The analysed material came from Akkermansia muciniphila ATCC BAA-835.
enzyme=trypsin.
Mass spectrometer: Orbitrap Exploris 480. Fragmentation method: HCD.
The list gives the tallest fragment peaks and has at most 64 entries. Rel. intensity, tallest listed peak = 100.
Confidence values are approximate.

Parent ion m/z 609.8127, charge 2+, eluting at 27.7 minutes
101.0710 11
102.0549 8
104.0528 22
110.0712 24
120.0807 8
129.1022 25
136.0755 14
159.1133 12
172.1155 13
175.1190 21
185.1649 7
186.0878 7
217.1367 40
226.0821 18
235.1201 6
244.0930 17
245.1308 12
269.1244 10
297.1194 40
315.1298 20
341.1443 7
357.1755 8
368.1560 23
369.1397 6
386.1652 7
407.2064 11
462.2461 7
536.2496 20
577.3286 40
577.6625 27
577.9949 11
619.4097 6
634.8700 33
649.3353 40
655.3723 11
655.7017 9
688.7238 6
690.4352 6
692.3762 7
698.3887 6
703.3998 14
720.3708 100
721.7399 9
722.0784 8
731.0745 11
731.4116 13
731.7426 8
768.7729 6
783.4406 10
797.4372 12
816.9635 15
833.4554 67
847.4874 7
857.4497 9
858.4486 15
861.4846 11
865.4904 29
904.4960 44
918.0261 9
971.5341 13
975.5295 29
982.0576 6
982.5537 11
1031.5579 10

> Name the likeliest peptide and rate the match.
ENAALALETMR, 99%

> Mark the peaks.
- a1, 102.0549
- Imm-M, 104.0528
- y1, 175.1190
- internal-NA, 186.0878
- b2-H2O, 226.0821
- b2, 244.0930
- b3-H2O, 297.1194
- b3, 315.1298
- b4-H2O, 368.1560
- b4-NH3, 369.1397
- b4, 386.1652
- y3, 407.2064
- y4, 536.2496
- y5, 649.3353
- y6, 720.3708
- y7, 833.4554
- y8, 904.4960
- y9, 975.5295